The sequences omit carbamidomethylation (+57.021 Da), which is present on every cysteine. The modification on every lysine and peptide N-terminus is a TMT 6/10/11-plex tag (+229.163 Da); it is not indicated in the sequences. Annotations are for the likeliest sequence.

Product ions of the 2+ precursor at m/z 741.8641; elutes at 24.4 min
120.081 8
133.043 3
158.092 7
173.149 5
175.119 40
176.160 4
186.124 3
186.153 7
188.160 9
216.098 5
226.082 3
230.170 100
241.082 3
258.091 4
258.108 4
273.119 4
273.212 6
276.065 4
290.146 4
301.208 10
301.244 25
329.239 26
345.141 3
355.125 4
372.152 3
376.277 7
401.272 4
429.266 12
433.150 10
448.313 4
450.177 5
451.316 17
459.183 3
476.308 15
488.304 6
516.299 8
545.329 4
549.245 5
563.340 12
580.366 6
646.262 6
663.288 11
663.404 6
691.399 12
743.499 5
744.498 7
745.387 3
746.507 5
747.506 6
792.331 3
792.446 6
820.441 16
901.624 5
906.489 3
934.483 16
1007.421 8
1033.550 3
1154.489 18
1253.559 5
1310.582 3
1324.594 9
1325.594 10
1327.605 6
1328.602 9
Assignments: {"175.119": "y1", "290.146": "y2", "450.177": "y3", "549.245": "y4", "663.288": "y5", "792.331": "y6", "1007.421": "y8", "1154.489": "y9", "329.239": "b1", "476.308": "b2", "563.340": "b3", "691.399": "b4", "820.441": "b5", "934.483": "b6", "1033.550": "b7", "158.092": "y1-NH3", "273.119": "y2-NH3", "433.150": "y3-NH3", "646.262": "y5-NH3", "545.329": "b3-H2O", "301.244": "a1", "448.313": "a2", "663.404": "a4", "792.446": "a5", "906.489": "a6", "216.098": "int(SQ)", "258.108": "int(QE)", "276.065": "int(CD)", "345.141": "int(SQE)", "372.152": "int(QEN)", "459.183": "int(SQEN)", "120.081": "imm F", "133.043": "imm C(cam)", "230.170": "cleaved tag"}
Candidates, best first:
1) VFSQENVCDR (prob. 0.99)
Species: Rattus norvegicus; Residues whose order the peaks leave open: none

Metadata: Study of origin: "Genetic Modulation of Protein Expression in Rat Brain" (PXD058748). Taxonomy: Rattus norvegicus. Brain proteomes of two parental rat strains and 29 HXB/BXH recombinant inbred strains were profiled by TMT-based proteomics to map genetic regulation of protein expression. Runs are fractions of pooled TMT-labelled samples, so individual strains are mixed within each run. Sample conditions: material: whole brain. Digestion enzyme: trypsin. Run on Orbitrap Fusion, fragmented with HCD.